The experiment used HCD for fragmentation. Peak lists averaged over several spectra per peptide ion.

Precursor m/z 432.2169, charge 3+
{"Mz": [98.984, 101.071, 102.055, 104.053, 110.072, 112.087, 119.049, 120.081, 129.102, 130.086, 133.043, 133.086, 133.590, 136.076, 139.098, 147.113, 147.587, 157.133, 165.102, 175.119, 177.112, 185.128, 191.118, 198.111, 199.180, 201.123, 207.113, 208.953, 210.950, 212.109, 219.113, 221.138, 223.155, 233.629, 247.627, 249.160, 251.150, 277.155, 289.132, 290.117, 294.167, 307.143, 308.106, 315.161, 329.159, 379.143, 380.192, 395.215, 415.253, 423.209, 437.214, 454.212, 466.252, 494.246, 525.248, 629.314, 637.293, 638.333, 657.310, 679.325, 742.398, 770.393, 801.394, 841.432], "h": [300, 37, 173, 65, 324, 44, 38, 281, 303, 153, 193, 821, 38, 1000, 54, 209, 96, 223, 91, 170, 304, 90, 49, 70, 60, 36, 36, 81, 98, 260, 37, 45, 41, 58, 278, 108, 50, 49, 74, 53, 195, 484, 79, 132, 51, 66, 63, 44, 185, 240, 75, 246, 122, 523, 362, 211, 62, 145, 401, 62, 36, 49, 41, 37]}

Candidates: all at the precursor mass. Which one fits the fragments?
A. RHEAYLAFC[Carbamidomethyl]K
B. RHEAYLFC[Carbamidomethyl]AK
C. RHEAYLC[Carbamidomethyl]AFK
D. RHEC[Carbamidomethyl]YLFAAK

Answer: A
b and y ions matched to peaks: 16 for A, 13 for B, 13 for C and 5 for D.

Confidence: confident
Peak labels: {"147.113": "y(1) +K", "307.143": "y(2) +C[Carbamidomethyl]", "454.212": "y(3) +F", "525.248": "y(4) +A", "638.333": "y(5) +L", "801.394": "y(6) +Y", "294.167": "b(2) +RH", "147.587": "b(2)^2+", "423.209": "b(3) +E", "212.109": "b(3)^2+", "494.246": "b(4) +A", "247.627": "b(4)^2+", "657.310": "b(5) +Y", "329.159": "b(5)^2+", "770.393": "b(6) +L", "841.432": "b(7) +A", "129.102": "y(1)-H2O", "130.086": "y(1)-NH3", "289.132": "y(2)-H2O", "290.117": "y(2)-NH3", "395.215": "a(3)", "466.252": "a(4)", "629.314": "a(5)", "742.398": "a(6)", "157.133": "internal LA-CO", "185.128": "internal LA", "191.118": "internal AF-CO", "219.113": "internal AF", "249.160": "internal YL-CO", "277.155": "internal YL", "308.106": "internal FC[Carbamidomethyl]", "379.143": "internal AFC[Carbamidomethyl]", "102.055": "Imm-E", "110.072": "Imm-H", "112.087": "Imm-R-NH3", "120.081": "Imm-F", "133.043": "Imm-C(cam)", "136.076": "Imm-Y"}